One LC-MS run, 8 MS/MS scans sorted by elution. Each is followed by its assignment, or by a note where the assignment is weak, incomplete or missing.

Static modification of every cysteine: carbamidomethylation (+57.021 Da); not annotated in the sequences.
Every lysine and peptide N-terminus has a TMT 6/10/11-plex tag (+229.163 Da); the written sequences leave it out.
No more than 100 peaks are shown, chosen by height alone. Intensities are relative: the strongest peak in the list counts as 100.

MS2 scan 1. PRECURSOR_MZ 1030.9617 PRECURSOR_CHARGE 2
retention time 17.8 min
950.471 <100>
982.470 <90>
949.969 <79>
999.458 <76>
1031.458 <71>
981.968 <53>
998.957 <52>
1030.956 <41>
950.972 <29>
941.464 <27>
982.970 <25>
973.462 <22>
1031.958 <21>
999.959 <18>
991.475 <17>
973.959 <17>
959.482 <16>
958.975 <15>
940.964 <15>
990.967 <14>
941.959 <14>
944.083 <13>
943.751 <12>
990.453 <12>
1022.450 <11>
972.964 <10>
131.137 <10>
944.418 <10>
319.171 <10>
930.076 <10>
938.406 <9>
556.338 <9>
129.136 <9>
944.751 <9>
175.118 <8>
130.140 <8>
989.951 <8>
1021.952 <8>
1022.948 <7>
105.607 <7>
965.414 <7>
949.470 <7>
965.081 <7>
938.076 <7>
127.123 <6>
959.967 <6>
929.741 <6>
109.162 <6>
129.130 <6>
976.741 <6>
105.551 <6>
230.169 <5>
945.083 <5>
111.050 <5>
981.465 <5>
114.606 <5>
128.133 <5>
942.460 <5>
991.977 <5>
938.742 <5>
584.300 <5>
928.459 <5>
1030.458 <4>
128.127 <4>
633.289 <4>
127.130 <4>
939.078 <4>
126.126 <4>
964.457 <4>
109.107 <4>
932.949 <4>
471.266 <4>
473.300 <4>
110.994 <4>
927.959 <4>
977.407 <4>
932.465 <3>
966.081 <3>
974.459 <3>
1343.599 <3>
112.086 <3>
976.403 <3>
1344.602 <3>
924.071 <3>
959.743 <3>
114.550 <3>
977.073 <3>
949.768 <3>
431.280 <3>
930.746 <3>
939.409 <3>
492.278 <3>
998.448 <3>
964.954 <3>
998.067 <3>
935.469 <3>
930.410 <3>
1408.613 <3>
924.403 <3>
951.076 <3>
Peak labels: 175.118 = y1 +R, 319.171 = y3 +GS, 473.300 = b2 +SR, 1343.599 = y13-64, 556.338 = b3-98, 981.968 = parent-98^2+, 998.957 = parent-64^2+, 1021.952 = parent-18^2+, 1022.450 = parent-17^2+, 1030.956 = parent^2+, 112.086 = immonium R-17, 230.169 = intact tag, 126.126 = reporter ion, 127.123 = reporter ion, 127.130 = reporter ion, 128.127 = reporter ion, 128.133 = reporter ion, 129.130 = reporter ion, 129.136 = reporter ion, 130.140 = reporter ion, 131.137 = reporter ion, 982.470 = parent-98^2+ M+1, 982.970 = parent-98^2+ M+2, 999.458 = parent-64^2+ M+1, 999.959 = parent-64^2+ M+2, 1022.948 = parent-17^2+ M+1, 1031.458 = parent^2+ M+1, 1031.958 = parent^2+ M+2, 1344.602 = y13-64 M+1
Top candidate: SRT(ph)TSLSSSYSM(ox)EGSR
Posterior probability: 0.35
Other candidates: S(ph)RTTSLSSSYSM(ox)EGSR 0.25; SRTTS(ph)LSSSYSM(ox)EGSR 0.10; SRTTSLS(ph)SSYSM(ox)EGSR 0.05

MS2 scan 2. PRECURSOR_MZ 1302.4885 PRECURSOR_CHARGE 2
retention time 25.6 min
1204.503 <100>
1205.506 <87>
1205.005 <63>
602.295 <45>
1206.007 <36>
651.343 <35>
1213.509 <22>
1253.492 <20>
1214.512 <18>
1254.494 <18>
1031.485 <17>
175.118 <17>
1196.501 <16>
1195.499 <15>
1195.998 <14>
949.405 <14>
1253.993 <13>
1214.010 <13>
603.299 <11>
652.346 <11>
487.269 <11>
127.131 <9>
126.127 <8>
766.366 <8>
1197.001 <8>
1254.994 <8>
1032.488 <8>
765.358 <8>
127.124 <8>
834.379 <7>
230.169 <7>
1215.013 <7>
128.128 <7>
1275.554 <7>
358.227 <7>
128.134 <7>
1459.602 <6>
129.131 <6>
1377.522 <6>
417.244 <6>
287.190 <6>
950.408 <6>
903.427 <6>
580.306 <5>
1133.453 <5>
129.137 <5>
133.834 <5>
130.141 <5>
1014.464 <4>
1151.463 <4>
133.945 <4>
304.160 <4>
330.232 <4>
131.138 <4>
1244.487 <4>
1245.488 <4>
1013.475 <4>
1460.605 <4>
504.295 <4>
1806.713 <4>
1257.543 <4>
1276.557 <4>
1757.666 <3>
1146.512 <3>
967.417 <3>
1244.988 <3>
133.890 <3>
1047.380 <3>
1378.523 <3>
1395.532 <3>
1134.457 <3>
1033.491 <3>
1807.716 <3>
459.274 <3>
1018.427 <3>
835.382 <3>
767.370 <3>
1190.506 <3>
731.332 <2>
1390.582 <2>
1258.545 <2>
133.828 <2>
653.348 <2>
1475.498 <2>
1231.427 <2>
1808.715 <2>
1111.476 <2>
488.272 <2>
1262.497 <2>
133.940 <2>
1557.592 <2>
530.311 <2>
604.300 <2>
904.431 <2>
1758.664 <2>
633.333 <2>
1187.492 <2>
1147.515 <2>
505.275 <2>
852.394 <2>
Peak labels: 175.118 = y1 +R, 304.160 = y2 +E, 417.244 = y3 +L, 580.306 = y4 +Y, 651.343 = y5 +A, 766.366 = y6 +D, 903.427 = y7 +H, 1031.485 = y8 +Q, 1146.512 = y9 +D, 1275.554 = y10 +E, 1390.582 = y11 +D, 287.190 = b1 +G, 358.227 = b2 +A, 487.269 = b3 +E, 602.295 = b4 +D, 765.358 = b5 +Y, 1047.380 = b7 +S(ph)D, 633.333 = y5-18, 1013.475 = y8-18, 1014.464 = y8-17, 1257.543 = y10-18, 1459.602 = y12-98, 834.379 = b6-98, 949.405 = b7-98, 1231.427 = b9-98, 1475.498 = b11-98, 330.232 = a2, 459.274 = a3, 1253.492 = parent-98^2+, 230.169 = intact tag, 126.127 = reporter ion, 127.124 = reporter ion, 127.131 = reporter ion, 128.128 = reporter ion, 128.134 = reporter ion, 129.131 = reporter ion, 129.137 = reporter ion, 130.141 = reporter ion, 131.138 = reporter ion, 488.272 = b3 M+1, 603.299 = b4 M+1, 604.300 = b4 M+2, 652.346 = y5 M+1, 653.348 = y5 M+2, 767.370 = y6 M+1, 835.382 = b6-98 M+1, 904.431 = y7 M+1, 950.408 = b7-98 M+1, 1032.488 = y8 M+1, 1033.491 = y8 M+2, 1147.515 = y9 M+1, 1253.993 = parent-98^2+ M+1, 1254.494 = parent-98^2+ M+2, 1254.994 = parent-98^2+ M+3, 1258.545 = y10-18 M+1, 1276.557 = y10 M+1, 1460.605 = y12-98 M+1
Top candidate: GAEDYS(ph)DS(ph)DEDQHDAYLER
Posterior probability: 0.99
Formula: C98[13C]4H149N26[15N]O49P2; Protein: FACT complex subunit SSRP1 (ssrp1a, F1QEB4)

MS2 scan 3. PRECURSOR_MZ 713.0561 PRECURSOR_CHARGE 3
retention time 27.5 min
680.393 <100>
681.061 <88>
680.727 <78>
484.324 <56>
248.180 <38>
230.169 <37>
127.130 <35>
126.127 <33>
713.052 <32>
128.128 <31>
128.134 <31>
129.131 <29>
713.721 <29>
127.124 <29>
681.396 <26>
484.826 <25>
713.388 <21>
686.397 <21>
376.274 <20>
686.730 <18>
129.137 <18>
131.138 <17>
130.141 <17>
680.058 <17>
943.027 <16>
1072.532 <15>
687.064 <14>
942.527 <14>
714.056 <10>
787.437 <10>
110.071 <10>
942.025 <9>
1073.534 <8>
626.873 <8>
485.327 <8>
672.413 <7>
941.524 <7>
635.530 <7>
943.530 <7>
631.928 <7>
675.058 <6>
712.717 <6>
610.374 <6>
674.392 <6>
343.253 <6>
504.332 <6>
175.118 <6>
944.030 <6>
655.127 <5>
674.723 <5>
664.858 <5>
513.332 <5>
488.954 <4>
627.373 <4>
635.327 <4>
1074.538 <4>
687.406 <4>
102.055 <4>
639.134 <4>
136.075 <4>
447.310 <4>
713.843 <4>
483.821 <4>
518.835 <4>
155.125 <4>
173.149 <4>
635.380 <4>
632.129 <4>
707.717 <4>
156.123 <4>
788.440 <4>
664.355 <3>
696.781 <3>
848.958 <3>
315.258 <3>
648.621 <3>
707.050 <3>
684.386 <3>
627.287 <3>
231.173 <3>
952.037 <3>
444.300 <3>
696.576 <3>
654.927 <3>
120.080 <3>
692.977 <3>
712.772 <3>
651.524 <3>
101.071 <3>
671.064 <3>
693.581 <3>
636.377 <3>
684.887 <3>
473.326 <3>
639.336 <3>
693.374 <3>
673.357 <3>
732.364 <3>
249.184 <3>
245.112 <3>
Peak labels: 376.274 = y1 +K, 513.332 = y2 +H, 484.324 = y4^2+ +PK, 343.253 = b1 +L, 444.300 = b2 +T, 672.413 = b4 +ID, 787.437 = b5 +D, 518.835 = y5-98^2+, 626.873 = y7-98^2+, 684.386 = y8-98^2+, 848.958 = y11-98^2+, 1072.532 = b8-98, 315.258 = a1, 680.393 = parent-98^3+, 707.050 = parent-18^3+, 713.052 = parent^3+, 102.055 = immonium E, 110.071 = immonium H, 230.169 = intact tag, 126.127 = reporter ion, 127.124 = reporter ion, 127.130 = reporter ion, 128.128 = reporter ion, 128.134 = reporter ion, 129.131 = reporter ion, 129.137 = reporter ion, 130.141 = reporter ion, 131.138 = reporter ion, 231.173 = intact tag M+1, 484.826 = y4^2+ M+1, 485.327 = y4^2+ M+2, 627.373 = y7-98^2+ M+1, 680.727 = parent-98^3+ M+1, 681.061 = parent-98^3+ M+2, 681.396 = parent-98^3+ M+3, 684.887 = y8-98^2+ M+1, 713.388 = parent^3+ M+1, 713.721 = parent^3+ M+2, 714.056 = parent^3+ M+3, 788.440 = b5 M+1, 1073.534 = b8-98 M+1, 1074.538 = b8-98 M+2
Top candidate: LTIDDSES(ph)PKHK
Posterior probability: 0.99
Formula: C82[13C]12H157N19[15N]3O31P; Protein: Regulation of nuclear pre-mRNA domain-containing protein 1B isoform X1 (rprd1b, A0A8M2B9C1)

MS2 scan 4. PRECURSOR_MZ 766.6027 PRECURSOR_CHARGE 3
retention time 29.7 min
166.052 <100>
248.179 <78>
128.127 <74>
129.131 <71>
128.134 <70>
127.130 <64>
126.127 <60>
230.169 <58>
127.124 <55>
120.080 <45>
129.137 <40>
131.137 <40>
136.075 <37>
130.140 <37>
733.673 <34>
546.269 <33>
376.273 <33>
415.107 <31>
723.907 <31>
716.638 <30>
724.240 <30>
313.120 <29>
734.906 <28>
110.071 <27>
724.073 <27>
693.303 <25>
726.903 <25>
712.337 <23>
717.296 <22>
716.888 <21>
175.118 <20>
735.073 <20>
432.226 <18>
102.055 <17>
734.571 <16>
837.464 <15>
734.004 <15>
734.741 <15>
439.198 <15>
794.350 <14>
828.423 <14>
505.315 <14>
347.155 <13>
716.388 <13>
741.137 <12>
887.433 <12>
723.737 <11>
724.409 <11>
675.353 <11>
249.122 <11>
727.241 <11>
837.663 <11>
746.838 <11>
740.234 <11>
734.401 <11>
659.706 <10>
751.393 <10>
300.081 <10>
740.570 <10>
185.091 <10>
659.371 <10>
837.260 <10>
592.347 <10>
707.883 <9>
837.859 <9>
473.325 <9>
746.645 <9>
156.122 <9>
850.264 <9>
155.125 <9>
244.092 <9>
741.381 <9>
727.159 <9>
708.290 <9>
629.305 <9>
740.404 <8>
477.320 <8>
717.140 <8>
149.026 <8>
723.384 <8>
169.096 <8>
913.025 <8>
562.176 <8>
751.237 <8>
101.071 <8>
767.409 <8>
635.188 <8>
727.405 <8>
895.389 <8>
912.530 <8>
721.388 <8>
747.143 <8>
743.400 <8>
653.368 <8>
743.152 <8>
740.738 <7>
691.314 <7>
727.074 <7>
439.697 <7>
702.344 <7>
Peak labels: 166.052 = y1 +M(ox), 313.120 = y2 +F, 432.226 = b2 +SD, 546.269 = b3 +N, 693.303 = b4 +M(ox), 794.350 = b5 +T, 895.389 = b6 +T, 249.122 = y2-64, 629.305 = b4-64, 102.055 = immonium E, 120.080 = immonium F, 136.075 = immonium Y, 230.169 = intact tag, 126.127 = reporter ion, 127.124 = reporter ion, 127.130 = reporter ion, 128.127 = reporter ion, 128.134 = reporter ion, 129.131 = reporter ion, 129.137 = reporter ion, 130.140 = reporter ion, 131.137 = reporter ion
Top candidate: SDNM(ox)TTNEDGYDS(ph)DDFM(ox)
Posterior probability: 0.70
Other candidates: SDNM(ox)TTNEDGY(ph)DSDDFM(ox) 0.10; SDNM(ox)TT(ph)NEDGYDSDDFM(ox) 0.10
Protein: Coiled-coil domain-containing protein 25 (ccdc25, Q7T312)

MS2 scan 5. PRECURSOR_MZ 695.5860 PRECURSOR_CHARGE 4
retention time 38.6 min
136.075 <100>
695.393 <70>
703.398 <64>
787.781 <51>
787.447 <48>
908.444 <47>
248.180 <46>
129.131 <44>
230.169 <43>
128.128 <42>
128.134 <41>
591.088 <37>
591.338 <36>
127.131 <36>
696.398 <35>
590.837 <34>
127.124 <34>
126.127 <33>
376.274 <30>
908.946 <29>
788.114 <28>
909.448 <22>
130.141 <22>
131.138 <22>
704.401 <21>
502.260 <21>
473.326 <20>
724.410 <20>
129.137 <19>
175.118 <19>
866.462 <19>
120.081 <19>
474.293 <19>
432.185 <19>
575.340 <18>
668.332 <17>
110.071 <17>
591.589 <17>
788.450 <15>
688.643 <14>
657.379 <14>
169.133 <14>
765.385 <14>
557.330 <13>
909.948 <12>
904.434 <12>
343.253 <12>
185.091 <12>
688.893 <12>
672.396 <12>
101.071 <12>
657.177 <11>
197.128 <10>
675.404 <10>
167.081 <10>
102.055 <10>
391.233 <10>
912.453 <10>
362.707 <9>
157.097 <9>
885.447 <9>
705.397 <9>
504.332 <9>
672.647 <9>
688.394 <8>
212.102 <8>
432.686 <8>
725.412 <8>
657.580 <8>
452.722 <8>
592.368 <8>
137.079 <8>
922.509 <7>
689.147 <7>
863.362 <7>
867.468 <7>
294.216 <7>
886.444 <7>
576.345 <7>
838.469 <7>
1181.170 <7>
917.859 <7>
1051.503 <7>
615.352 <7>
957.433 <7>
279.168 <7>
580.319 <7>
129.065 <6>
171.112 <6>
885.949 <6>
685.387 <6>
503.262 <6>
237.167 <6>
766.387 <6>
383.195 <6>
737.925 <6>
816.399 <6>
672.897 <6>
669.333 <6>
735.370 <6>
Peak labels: 175.118 = y1 +R, 502.260 = y4 +PTE, 863.362 = y7 +PPS(ph), 432.185 = y7^2+, 957.433 = y14^2+, 343.253 = b1 +L, 474.293 = b2 +M, 575.340 = b3 +T, 703.398 = b4 +Q, 866.462 = b5 +Y, 885.447 = b11^2+, 668.332 = y6-98, 765.385 = y7-98, 383.195 = y7-98^2+, 912.453 = y8-98, 816.399 = y12-98^2+, 908.444 = y14-98^2+, 557.330 = b3-18, 685.387 = b4-18, 675.404 = a4, 838.469 = a5, 904.434 = internal PSSCKD, 101.071 = immonium Q, 102.055 = immonium E, 120.081 = immonium F, 136.075 = immonium Y, 230.169 = intact tag, 126.127 = reporter ion, 127.124 = reporter ion, 127.131 = reporter ion, 128.128 = reporter ion, 128.134 = reporter ion, 129.131 = reporter ion, 129.137 = reporter ion, 130.141 = reporter ion, 131.138 = reporter ion, 137.079 = immonium Y M+1, 432.686 = y7^2+ M+1, 503.262 = y4 M+1, 576.345 = b3 M+1, 669.333 = y6-98 M+1, 704.401 = b4 M+1, 766.387 = y7-98 M+1, 867.468 = b5 M+1, 885.949 = b11^2+ M+1, 886.444 = b11^2+ M+2, 908.946 = y14-98^2+ M+1, 909.448 = y14-98^2+ M+2, 909.948 = y14-98^2+ M+3
Top candidate: LMTQYPSSCKDFPPS(ph)PTER
Posterior probability: 0.99
Formula: C113[13C]8H190N27[15N]2O39PS2; Protein: Triacylglycerol hydrolase DDHD2 (ddhd2, A0AC58GLX6)

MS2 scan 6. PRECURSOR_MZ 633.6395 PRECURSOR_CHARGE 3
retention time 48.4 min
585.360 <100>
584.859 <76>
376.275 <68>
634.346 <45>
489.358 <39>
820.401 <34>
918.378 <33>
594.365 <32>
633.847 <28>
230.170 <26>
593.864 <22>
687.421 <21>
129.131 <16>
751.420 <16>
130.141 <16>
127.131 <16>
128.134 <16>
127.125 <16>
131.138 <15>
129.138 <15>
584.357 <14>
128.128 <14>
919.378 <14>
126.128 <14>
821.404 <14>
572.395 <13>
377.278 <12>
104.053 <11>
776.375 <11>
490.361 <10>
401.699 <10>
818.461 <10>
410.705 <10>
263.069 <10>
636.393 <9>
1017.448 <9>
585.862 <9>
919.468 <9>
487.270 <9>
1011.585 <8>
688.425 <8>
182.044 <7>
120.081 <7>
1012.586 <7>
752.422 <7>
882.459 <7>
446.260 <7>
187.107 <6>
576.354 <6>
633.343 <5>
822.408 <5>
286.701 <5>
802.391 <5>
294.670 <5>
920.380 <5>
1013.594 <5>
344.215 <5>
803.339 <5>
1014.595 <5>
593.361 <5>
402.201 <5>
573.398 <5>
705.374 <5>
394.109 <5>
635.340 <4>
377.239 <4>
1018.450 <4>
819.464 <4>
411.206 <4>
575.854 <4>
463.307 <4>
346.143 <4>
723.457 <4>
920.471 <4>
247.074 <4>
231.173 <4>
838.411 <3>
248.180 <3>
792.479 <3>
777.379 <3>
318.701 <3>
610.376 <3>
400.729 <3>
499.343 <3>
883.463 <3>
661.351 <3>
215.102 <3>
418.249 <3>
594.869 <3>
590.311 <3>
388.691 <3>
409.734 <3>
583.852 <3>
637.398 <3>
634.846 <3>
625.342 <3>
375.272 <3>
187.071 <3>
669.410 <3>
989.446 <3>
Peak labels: 376.275 = y1 +K, 489.358 = y2 +L, 636.393 = y3 +M(ox), 318.701 = y3^2+, 751.420 = y4 +D, 882.459 = y5 +M, 418.249 = b2 +ST, 918.378 = b6, 1017.448 = b7 +V, 572.395 = y3-64, 286.701 = y3-64^2+, 687.421 = y4-64, 818.461 = y5-64, 487.270 = b3-98, 705.374 = b5-98, 820.401 = b6-98, 919.468 = b7-98, 989.446 = a7, 346.143 = internal DVM, 394.109 = internal MDM(ox), 104.053 = immonium M, 120.081 = immonium F, 230.170 = intact tag, 126.128 = reporter ion, 127.125 = reporter ion, 127.131 = reporter ion, 128.128 = reporter ion, 128.134 = reporter ion, 129.131 = reporter ion, 129.138 = reporter ion, 130.141 = reporter ion, 131.138 = reporter ion, 231.173 = intact tag M+1, 377.278 = y1 M+1, 490.361 = y2 M+1, 573.398 = y3-64 M+1, 637.398 = y3 M+1, 688.425 = y4-64 M+1, 752.422 = y4 M+1, 819.464 = y5-64 M+1, 821.404 = b6-98 M+1, 822.408 = b6-98 M+2, 883.463 = y5 M+1, 919.378 = b6 M+1, 920.380 = b6 M+2, 920.471 = b7-98 M+1, 1018.450 = b7 M+1
Top candidate: STS(ph)FADVMDM(ox)LK
Posterior probability: 0.95
Formula: C73[13C]8H134N15[15N]2O28PS2; Protein: Mitochondrial fission regulator 1-like (mtfr1l, Q7T3E8)

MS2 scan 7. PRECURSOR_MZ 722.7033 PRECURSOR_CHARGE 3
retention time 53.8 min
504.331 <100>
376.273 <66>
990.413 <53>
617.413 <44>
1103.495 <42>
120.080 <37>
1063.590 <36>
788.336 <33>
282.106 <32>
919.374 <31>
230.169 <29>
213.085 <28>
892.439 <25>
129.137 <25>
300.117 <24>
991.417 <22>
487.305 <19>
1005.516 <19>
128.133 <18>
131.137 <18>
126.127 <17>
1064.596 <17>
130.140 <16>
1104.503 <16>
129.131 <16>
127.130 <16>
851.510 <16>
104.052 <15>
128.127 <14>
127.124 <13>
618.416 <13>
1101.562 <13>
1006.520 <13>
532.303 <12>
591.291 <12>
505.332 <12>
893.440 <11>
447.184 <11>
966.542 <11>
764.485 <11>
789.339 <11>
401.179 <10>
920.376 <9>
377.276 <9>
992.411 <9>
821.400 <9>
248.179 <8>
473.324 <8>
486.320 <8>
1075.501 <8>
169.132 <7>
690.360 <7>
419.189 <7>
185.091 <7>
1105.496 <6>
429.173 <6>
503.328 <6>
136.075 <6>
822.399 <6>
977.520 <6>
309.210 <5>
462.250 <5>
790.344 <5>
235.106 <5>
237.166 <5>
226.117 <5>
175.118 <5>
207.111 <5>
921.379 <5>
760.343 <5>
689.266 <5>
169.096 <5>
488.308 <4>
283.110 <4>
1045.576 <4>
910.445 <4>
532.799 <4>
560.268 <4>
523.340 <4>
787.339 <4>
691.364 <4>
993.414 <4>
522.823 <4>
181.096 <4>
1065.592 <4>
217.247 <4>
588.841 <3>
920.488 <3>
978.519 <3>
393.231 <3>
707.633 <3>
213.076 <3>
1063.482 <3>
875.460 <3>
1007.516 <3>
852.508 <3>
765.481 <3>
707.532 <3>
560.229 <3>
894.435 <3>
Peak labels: 376.273 = y1 +K, 504.331 = y2 +Q, 617.413 = y3 +I, 309.210 = y3^2+, 764.485 = y4 +F, 851.510 = y5 +S, 966.542 = y6 +D, 1063.590 = y7 +P, 532.303 = y7^2+, 588.841 = y8^2+ +L, 393.231 = b1 +Y, 560.229 = b2 +S(ph), 689.266 = b3 +E, 788.336 = b4 +V, 919.374 = b5 +M, 990.413 = b6 +A, 1103.495 = b7 +L, 486.320 = y2-18, 487.305 = y2-17, 1045.576 = y7-18, 462.250 = b2-98, 591.291 = b3-98, 690.360 = b4-98, 821.400 = b5-98, 892.439 = b6-98, 1005.516 = b7-98, 760.343 = a4, 1075.501 = a7, 185.091 = internal PD-28, 207.111 = internal SF-28, 213.085 = internal PD, 235.106 = internal SF, 282.106 = internal PDS-18, 300.117 = internal PDS, 447.184 = internal PDSF, 560.268 = internal PDSFI, 104.052 = immonium M, 120.080 = immonium F, 136.075 = immonium Y, 230.169 = intact tag, 126.127 = reporter ion, 127.124 = reporter ion, 127.130 = reporter ion, 128.127 = reporter ion, 128.133 = reporter ion, 129.131 = reporter ion, 129.137 = reporter ion, 130.140 = reporter ion, 131.137 = reporter ion, 283.110 = internal PDS-18 M+1, 377.276 = y1 M+1, 488.308 = y2-17 M+1, 505.332 = y2 M+1, 618.416 = y3 M+1, 691.364 = b4-98 M+1, 789.339 = b4 M+1, 790.344 = b4 M+2, 822.399 = b5-98 M+1, 852.508 = y5 M+1, 893.440 = b6-98 M+1, 920.376 = b5 M+1, 921.379 = b5 M+2, 991.417 = b6 M+1, 1006.520 = b7-98 M+1, 1007.516 = b7-98 M+2, 1064.596 = y7 M+1, 1065.592 = y7 M+2, 1104.503 = b7 M+1
Top candidate: YS(ph)EVMALPDSFIQK
Posterior probability: 0.99
Formula: C90[13C]8H155N18[15N]2O30PS; Protein: Pyruvate kinase (pklr, Q7SXK3)

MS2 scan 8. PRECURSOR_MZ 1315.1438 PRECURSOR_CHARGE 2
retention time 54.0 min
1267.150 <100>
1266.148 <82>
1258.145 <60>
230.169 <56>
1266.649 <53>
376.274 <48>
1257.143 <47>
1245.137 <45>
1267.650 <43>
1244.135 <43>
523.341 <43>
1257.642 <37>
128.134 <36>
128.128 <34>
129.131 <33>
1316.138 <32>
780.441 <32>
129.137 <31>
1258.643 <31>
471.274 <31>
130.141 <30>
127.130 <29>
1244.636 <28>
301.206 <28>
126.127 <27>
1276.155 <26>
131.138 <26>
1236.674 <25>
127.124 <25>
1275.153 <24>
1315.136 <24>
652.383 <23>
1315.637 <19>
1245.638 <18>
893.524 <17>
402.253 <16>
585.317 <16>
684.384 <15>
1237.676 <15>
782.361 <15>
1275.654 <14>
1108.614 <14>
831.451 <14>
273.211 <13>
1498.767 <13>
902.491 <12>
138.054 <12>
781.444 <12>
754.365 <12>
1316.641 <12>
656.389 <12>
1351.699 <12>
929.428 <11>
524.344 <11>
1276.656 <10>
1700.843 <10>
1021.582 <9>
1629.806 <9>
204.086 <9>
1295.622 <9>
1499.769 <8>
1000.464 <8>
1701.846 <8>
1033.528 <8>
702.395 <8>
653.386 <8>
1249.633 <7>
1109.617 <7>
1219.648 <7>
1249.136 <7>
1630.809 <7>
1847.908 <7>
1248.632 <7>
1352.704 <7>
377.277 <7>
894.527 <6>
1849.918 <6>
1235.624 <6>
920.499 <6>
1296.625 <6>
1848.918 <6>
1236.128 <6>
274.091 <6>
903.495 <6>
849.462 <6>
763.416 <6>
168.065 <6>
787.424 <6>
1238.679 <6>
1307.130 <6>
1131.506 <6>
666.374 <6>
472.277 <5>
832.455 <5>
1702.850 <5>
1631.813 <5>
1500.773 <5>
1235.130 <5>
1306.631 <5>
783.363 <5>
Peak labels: 376.274 = y1 +K, 523.341 = y2 +F, 652.383 = y3 +E, 780.441 = y4 +Q, 893.524 = y5 +I, 1021.582 = y6 +Q, 1108.614 = y7 +S, 1236.674 = y8 +Q, 1351.699 = y9 +D, 1498.767 = y10 +F, 1629.806 = y11 +M, 1700.843 = y12 +A, 1847.908 = y13 +F, 301.206 = b1 +A, 402.253 = b2 +T, 782.361 = b5 +S(ph)NV, 929.428 = b6 +F, 1000.464 = b7 +A, 1131.506 = b8 +M, 763.416 = y4-17, 1219.648 = y8-17, 471.274 = b3-98, 585.317 = b4-98, 684.384 = b5-98, 831.451 = b6-98, 902.491 = b7-98, 1033.528 = b8-98, 1295.622 = b10-98, 273.211 = a1, 754.365 = a5, 1266.148 = parent-98^2+, 1315.136 = parent^2+, 230.169 = intact tag, 126.127 = reporter ion, 127.124 = reporter ion, 127.130 = reporter ion, 128.128 = reporter ion, 128.134 = reporter ion, 129.131 = reporter ion, 129.137 = reporter ion, 130.141 = reporter ion, 131.138 = reporter ion, 377.277 = y1 M+1, 472.277 = b3-98 M+1, 524.344 = y2 M+1, 653.386 = y3 M+1, 781.444 = y4 M+1, 783.363 = b5 M+1, 832.455 = b6-98 M+1, 894.527 = y5 M+1, 903.495 = b7-98 M+1, 1109.617 = y7 M+1, 1237.676 = y8 M+1, 1238.679 = y8 M+2, 1266.649 = parent-98^2+ M+1, 1267.150 = parent-98^2+ M+2, 1267.650 = parent-98^2+ M+3, 1296.625 = b10-98 M+1, 1315.637 = parent^2+ M+1, 1316.138 = parent^2+ M+2, 1316.641 = parent^2+ M+3, 1352.704 = y9 M+1, 1499.769 = y10 M+1, 1500.773 = y10 M+2, 1630.809 = y11 M+1, 1631.813 = y11 M+2, 1701.846 = y12 M+1, 1702.850 = y12 M+2, 1848.918 = y13 M+1, 1849.918 = y13 M+2
Top candidate: ATS(ph)NVFAMFDQSQIQEFK
Posterior probability: 0.98
Formula: C109[13C]8H180N25[15N]2O37PS

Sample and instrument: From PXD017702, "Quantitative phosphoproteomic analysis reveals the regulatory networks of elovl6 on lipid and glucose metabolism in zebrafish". Biological source: Danio rerio. The sample: material: liver; extract: IMAC phosphopeptide enrichment; tmt mix: wild type and elovl6 knockout livers. The protease used was trypsin. Spectra from Q Exactive Plus, fragmentation method HCD.